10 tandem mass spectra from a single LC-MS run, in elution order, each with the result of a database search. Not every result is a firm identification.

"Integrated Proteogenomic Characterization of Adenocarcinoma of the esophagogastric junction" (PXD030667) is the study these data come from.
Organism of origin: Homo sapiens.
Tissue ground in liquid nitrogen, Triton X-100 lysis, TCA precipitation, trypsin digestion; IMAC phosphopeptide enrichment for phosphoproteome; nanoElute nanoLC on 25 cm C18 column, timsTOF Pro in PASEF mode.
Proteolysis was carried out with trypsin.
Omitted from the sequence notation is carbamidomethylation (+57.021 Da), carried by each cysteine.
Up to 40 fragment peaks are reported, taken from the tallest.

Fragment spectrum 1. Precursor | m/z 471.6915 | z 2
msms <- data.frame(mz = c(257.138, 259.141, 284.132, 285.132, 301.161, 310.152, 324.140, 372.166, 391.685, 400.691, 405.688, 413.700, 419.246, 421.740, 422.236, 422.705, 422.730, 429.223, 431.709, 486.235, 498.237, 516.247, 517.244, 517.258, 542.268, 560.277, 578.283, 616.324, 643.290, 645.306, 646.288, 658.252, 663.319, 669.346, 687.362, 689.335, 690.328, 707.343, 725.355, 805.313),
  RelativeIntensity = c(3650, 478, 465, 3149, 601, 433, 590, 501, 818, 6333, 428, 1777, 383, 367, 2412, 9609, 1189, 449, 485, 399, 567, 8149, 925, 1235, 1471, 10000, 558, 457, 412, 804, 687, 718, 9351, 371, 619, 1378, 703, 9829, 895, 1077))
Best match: HFSQTS[Phospho]R (weak) or HFSQT[Phospho]SR (very weak) or HFS[Phospho]QTSR (very weak)
Assignments under the best match: 658.252: y5, 805.313: y6, 285.132: b2, 372.166: b3, 560.277: y5-H3PO4, 707.343: y6-H3PO4, 257.138: a2, 422.705: precursor-H3PO4++

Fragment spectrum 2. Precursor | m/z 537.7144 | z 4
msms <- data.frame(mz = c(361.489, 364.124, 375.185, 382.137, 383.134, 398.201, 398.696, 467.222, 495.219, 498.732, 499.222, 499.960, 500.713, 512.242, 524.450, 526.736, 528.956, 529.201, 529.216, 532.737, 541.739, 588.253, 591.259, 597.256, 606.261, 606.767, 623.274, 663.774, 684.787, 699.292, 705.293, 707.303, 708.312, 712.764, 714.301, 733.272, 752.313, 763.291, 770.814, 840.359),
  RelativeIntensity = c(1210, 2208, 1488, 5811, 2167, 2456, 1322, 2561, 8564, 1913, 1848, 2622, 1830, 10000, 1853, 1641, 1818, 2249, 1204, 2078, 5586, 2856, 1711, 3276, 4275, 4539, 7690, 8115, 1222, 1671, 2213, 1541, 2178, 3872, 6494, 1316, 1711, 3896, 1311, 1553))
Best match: HEDLQTDES[Phospho]SMDDRHPR (weak) or HEDLQTDESS[Phospho]MDDRHPR (weak)
Assignments under the best match: 398.201: y6++, 712.764: y11++, 763.291: y12++, 382.137: b3, 495.219: b4, 623.274: b5, 541.739: y9-H3PO4++, 663.774: y11-H3PO4++, 714.301: y12-H3PO4++, 364.124: b3-H2O, 606.261: b5-NH3, 707.303: b6-NH3, 467.222: a4

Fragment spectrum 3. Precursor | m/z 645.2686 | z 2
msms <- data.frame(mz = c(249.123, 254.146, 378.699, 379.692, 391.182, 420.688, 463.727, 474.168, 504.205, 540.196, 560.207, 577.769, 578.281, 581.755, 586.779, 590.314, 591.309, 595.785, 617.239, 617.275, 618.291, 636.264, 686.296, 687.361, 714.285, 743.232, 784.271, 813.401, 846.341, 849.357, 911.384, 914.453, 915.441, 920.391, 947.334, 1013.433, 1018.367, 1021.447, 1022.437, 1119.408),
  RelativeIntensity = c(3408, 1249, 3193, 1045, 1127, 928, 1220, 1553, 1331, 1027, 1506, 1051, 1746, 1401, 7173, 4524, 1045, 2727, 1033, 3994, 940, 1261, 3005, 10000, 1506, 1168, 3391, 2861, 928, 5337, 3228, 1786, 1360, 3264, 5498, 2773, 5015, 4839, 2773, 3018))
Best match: AVTAYS[Phospho]PEDEK (very strong)
Assignments: 391.182: y3, 617.275: y5, 784.271: y6, 947.334: y7, 474.168: y7++, 1018.367: y8, 1119.408: y9, 560.207: y9++, 686.296: y6-H3PO4, 849.357: y7-H3PO4, 920.391: y8-H3PO4, 1021.447: y9-H3PO4, 254.146: b3-H2O, 636.264: precursor-H2O++

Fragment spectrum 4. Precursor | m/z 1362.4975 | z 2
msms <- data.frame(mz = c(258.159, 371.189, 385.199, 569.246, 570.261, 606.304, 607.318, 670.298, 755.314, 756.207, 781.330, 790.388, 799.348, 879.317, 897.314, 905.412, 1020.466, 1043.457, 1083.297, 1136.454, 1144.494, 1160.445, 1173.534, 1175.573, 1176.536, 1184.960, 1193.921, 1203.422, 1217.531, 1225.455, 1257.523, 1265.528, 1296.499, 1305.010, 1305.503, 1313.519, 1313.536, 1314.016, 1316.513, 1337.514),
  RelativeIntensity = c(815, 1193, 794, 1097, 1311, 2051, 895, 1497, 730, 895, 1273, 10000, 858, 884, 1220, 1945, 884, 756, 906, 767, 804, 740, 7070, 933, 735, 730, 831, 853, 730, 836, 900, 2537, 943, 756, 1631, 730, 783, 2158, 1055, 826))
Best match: EQLS[Phospho]ETEGS[Phospho]GEDEPGNDPSETTQK (moderate) or EQLSET[Phospho]EGS[Phospho]GEDEPGNDPSETTQK (very weak)
Assignments under the best match: 606.304: y5, 790.388: y7, 905.412: y8, 1173.534: y11, 371.189: b3, 897.314: b7, 1184.960: y22-H3PO4++, 569.246: b5-H3PO4, 670.298: b6-H3PO4, 1313.519: precursor-H3PO4++, 1314.016: precursor-H3PO4++ isotope

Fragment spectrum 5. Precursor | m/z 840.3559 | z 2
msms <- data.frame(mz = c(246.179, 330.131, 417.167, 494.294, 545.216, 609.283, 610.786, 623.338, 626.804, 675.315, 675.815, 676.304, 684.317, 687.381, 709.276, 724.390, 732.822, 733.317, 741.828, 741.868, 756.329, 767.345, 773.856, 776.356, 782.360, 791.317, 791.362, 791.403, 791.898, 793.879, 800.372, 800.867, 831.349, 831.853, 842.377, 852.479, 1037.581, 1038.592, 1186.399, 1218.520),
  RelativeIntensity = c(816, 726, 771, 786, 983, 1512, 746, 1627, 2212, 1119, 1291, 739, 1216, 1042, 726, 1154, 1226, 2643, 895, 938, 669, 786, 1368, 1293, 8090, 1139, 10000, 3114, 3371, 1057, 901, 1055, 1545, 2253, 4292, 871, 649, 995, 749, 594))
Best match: VDDSS[Phospho]EDKTEFTVK (weak) or VDDS[Phospho]SEDKTEFTVK (very weak)
Assignments under the best match: 246.179: y2, 494.294: y4, 623.338: y5, 724.390: y6, 852.479: y7, 733.317: y12++, 330.131: b3, 417.167: b4, 1186.399: b10, 626.804: y11-H3PO4++, 684.317: y12-H3PO4++, 741.828: y13-H3PO4++, 791.362: precursor-H3PO4++, 831.349: precursor-H2O++, 831.853: precursor-NH3++

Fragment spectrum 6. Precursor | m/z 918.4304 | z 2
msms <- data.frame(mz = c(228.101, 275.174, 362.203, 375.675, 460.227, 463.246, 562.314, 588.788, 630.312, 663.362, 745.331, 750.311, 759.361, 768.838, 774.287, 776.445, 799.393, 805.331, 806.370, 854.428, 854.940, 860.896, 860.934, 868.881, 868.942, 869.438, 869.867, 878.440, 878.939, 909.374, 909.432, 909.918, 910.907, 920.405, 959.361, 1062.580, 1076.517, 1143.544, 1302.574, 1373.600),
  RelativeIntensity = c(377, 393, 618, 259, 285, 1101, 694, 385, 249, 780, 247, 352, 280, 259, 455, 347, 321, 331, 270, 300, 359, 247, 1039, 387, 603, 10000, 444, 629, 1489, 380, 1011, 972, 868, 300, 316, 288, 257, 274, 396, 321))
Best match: RSS[Phospho]FSEGQTLTVTSGAK (weak) or RS[Phospho]SFSEGQTLTVTSGAK (weak) or RSSFS[Phospho]EGQTLTVTSGAK (very weak)
Assignments under the best match: 275.174: y3, 362.203: y4, 463.246: y5, 562.314: y6, 663.362: y7, 776.445: y8, 1062.580: y11, 774.287: b6, 959.361: b8, 1373.600: b12, 460.227: b4-H3PO4, 588.788: b11-H3PO4++, 869.438: precursor-H3PO4++, 909.432: precursor-H2O++, 909.918: precursor-NH3++

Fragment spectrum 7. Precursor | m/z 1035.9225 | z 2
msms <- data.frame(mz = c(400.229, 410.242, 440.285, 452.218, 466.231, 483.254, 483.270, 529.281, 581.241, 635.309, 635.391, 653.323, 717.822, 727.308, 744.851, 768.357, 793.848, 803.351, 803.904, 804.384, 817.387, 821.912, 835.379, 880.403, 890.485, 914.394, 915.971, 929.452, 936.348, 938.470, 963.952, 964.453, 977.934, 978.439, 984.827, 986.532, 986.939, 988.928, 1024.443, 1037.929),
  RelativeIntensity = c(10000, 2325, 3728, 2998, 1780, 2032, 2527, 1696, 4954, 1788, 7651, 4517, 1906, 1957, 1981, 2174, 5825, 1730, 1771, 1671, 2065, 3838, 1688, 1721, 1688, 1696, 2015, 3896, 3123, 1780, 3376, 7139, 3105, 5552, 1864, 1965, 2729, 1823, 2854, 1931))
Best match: [Gln->pyro-Glu]-QGSIT[Phospho]SPQANEQSVT[Phospho]PQR (very weak) or [Gln->pyro-Glu]-QGSITS[Phospho]PQANEQSVT[Phospho]PQR (very weak) or [Gln->pyro-Glu]-QGS[Phospho]ITSPQANEQSVT[Phospho]PQR (very weak)
Assignments under the best match: 400.229: y3, 581.241: y4, 1024.443: y8, 717.822: y12++, 483.270: y4-H3PO4, 452.218: b5-H3PO4, 835.379: b9-H3PO4, 986.939: precursor-H3PO4++

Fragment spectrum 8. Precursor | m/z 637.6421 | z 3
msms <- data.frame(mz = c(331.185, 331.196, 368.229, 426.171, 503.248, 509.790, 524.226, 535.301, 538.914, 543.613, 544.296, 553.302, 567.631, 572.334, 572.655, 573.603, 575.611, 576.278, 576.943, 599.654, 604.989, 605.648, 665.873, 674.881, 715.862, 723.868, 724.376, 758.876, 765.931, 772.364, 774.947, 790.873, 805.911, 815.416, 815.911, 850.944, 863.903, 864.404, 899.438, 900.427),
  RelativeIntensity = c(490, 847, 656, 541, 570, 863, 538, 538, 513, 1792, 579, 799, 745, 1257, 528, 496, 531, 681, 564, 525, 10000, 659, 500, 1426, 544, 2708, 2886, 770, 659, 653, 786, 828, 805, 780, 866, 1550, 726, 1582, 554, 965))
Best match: LALS[Phospho]PEDKPIRLS[Phospho]PSK (strong)
Assignments: 331.196: y3, 553.302: y9++, 723.868: y12++, 863.903: y14++, 576.278: y14+++, 899.438: y15++, 790.873: b13++, 544.296: y9-H2O++, 674.881: y12-H3PO4++, 604.989: precursor-H3PO4+++, 724.376: y12++ isotope

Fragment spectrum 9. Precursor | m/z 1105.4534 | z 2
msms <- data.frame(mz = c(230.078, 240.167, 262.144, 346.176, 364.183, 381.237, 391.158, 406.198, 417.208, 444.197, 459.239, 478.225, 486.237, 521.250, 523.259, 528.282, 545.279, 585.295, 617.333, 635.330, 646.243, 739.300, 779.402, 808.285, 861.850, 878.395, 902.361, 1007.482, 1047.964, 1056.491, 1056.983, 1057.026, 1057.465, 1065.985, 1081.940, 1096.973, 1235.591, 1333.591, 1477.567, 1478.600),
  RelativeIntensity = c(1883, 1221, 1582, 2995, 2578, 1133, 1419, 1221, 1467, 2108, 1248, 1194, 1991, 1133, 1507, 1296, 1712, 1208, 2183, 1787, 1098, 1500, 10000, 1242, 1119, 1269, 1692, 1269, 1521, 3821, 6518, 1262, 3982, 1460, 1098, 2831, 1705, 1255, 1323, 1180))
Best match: KGS[Phospho]PVSEIGWET[Phospho]PPPESPR (weak) or KGSPVS[Phospho]EIGWET[Phospho]PPPESPR (very weak)
Assignments under the best match: 585.295: y5, 779.402: y7, 878.395: b8, 861.850: b15++, 1333.591: b12-H3PO4, 1056.491: precursor-H3PO4++, 1096.973: precursor-NH3++, 486.237: internal EIGW

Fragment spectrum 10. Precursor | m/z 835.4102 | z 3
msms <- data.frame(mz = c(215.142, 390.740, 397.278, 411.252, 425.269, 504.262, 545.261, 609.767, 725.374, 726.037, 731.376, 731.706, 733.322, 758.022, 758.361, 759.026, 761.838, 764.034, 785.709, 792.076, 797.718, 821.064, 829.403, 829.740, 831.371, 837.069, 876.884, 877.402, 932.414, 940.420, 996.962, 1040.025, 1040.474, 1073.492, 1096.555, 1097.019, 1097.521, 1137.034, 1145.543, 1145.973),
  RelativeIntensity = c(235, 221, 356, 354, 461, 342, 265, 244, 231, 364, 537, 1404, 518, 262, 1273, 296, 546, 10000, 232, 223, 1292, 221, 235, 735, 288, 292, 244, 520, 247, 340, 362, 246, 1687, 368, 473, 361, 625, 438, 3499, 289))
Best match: ITPLSLQTQGSS[Phospho]HETLNIVEEK (very weak) or ITPLSLQTQGS[Phospho]SHETLNIVEEK (very weak) or ITPLSLQTQGSSHET[Phospho]LNIVEEK (very weak)
Assignments under the best match: 504.262: y4, 733.322: y12++, 761.838: y13++, 940.420: y16++, 996.962: y17++, 1040.474: y18++, 1097.019: y19++, 1145.543: y20++, 764.034: y20+++, 797.718: y21+++, 425.269: b4, 1096.555: y20-H3PO4++, 1137.034: y20-NH3++, 397.278: a4, 829.403: precursor-H2O+++, 829.740: precursor-NH3+++, 1097.521: y19++ isotope